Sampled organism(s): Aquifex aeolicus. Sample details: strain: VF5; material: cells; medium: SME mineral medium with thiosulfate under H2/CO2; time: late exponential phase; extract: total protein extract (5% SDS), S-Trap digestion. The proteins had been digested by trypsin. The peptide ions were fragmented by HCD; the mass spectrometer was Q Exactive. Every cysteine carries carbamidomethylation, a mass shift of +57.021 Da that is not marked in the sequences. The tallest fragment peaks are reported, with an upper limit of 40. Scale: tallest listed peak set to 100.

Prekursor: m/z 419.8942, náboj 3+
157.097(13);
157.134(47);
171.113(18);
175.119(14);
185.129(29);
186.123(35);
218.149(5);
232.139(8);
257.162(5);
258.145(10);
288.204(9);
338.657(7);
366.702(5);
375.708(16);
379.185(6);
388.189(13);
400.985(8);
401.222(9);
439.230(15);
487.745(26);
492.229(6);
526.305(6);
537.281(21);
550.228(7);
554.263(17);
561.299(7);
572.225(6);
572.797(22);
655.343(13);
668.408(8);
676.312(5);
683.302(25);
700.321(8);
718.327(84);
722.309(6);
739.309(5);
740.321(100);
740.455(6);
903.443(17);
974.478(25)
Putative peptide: IAVAGKPESEEK
Assignment confidence: 99%
Modified residues: none; Precursor mass error: -0.4 ppm; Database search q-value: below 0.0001; Protein match: ATP phosphoribosyltransferase (hisG, O67543); Location: 91-102; Organism: Aquifex aeolicus; Measured neutral mass: 1256.661 Da; Order not fixed by the main ion series: G5-K6, P7-E8, S9-K12
Ion assignments: a2 (157.13), AV internal (171.11), b2 (185.13), GK internal (186.12), AGK internal (257.16), y2-H2O (258.15), y9^2 (487.75), y4 (492.23), y10^2 (537.28), PESEE internal (572.23), y11^2 (572.80), y6-H2O (700.32), y6 (718.33), y8 (903.44), y9 (974.48)